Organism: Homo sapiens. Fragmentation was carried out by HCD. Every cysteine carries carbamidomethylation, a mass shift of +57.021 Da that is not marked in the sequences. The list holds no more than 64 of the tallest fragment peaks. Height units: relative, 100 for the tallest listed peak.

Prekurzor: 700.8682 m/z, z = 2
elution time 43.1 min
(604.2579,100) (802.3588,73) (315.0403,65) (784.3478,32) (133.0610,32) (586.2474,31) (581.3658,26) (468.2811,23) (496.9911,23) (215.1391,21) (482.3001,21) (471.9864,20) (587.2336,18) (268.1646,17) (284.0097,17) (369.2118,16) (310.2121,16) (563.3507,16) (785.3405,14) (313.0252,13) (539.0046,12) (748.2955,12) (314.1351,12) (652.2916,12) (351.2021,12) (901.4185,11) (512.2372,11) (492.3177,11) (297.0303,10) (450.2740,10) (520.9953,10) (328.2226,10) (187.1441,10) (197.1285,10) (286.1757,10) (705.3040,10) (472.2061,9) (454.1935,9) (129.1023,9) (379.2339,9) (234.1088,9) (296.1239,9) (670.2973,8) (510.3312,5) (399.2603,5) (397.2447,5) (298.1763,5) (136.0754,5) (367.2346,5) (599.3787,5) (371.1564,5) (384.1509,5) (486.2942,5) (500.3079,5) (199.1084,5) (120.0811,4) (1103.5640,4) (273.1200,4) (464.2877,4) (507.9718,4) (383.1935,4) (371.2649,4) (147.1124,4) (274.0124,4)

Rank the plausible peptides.
LTLATVPTPSEGTN (confident)

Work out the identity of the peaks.
y_6 604.2579 | y_8 802.3588 | y_8-18 784.3478 | y_1 133.0610 | y_6-18 586.2474 | b_6-18 581.3658 | b_2 215.1391 | b_5-18 482.3001 | y_6-17 587.2336 | internal TLA-18 268.1646 | internal ATVP 369.2118 | b_3-18 310.2121 | internal PSE 314.1351 | y_9 901.4185 | internal PTPSE 512.2372 | b_3 328.2226 | a_2 187.1441 | b_2-18 197.1285 | internal TLA 286.1757 | y_7 705.3040 | internal PSEGT 472.2061 | y_2 234.1088 | internal PSE-18 296.1239 | b_4 399.2603 | internal TVP 298.1763 | b_6 599.3787 | internal PSEG 371.1564 | b_5 500.3079 | internal PT 199.1084 | y_3-18 273.1200 | internal PTPS 383.1935 | a_4 371.2649